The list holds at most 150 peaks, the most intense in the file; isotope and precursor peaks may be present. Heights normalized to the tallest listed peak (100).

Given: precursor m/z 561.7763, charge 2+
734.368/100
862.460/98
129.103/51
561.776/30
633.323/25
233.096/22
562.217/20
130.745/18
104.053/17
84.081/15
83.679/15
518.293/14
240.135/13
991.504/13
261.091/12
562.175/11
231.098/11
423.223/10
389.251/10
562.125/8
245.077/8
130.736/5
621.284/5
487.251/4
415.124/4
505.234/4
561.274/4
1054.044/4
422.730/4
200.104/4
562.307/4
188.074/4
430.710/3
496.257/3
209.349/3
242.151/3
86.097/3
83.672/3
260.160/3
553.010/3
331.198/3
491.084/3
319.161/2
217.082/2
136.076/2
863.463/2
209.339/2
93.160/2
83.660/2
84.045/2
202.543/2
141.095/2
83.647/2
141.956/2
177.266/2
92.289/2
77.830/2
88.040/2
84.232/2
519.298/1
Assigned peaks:
84.045  imm(E-H2O)
84.081  imm(K-NH3)
86.097  imm(L/I)
88.040  imm(D)
104.053  imm(M)
217.082  int TD
231.098  int ET
233.096  a2
245.077  int DE
261.091  b2
389.251  y3
422.730  y7-H2O 2+
423.223  y7-NH3 2+
487.251  y8-H2O 2+
496.257  y8 2+
518.293  y4
519.298  y4 isotope
561.776  precursor 2+
633.323  y5
734.368  y6
862.460  y7
863.463  y7 isotope
991.504  y8
Rank 1: MEKTDETRL
Probability correct: 0.99
Close rivals: none found
Mods: none | Formula: C45H79N13O18S | Theoretical neutral mass: 1121.5387 Da | Precursor mass error: -0.6 ppm | Intensity explained: 65% | Source protein: HMG box transcription factor BBX (BBX, Q8WY36) | Protein positions: 342-350 | Taxon: Homo sapiens | Neutral mass: 1121.538 Da

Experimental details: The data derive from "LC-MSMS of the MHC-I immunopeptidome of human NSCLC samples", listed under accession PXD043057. This one is from Homo sapiens. Sample conditions: material: lung tumor tissue; clinical group: non-small cell lung carcinoma; extract: MHC class I immunoprecipitation (W6/32), eluted peptides. There was no protease digestion in this experiment. Data acquired on orbitrap.